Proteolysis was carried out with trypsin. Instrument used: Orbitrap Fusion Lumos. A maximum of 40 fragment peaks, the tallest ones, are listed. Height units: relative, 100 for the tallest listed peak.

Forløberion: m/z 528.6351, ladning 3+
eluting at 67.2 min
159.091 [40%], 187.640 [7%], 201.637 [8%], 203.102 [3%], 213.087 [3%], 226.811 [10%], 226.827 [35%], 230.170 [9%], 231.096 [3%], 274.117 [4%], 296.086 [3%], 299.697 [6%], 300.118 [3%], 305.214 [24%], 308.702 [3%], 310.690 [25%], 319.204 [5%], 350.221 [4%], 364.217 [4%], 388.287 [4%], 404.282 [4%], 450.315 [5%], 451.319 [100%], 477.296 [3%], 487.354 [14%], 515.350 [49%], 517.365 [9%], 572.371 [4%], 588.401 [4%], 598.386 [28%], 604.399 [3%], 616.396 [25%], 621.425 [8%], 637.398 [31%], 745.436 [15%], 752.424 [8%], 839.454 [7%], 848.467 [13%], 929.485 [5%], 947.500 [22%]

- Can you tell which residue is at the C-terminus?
  Lysine [K].

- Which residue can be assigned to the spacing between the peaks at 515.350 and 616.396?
  The gap comes to 101.046. The residue that fits is threonine (T), residue mass 101.048.

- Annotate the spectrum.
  {"y1 +K(+304.21)": 451.319, "y2 +W": 637.398, "y2 2+": 319.204, "y3 +D": 752.424, "y4 +S": 839.454, "b2 +(+304.21)-PL": 515.350, "b3 +T": 616.396, "b4 +E": 745.436, "b6 +SD": 947.500, "y2-NH3 2+": 310.690, "b3-H2O": 598.386, "b6-H2O": 929.485, "a2": 487.354, "a3": 588.401, "int TE-CO": 203.102, "int TE-H2O": 213.087, "int TE": 231.096, "imm W": 159.091, "intact tag": 305.214}

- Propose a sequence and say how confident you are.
  #1 (+304.21)-PLTESDWK(+304.21), probability 0.99

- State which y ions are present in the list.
  y1, y2, y3 and y4.

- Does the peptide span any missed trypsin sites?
  Zero.

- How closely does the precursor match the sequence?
  From the calculated m/z, 528.6357, an error of -1.1 ppm follows.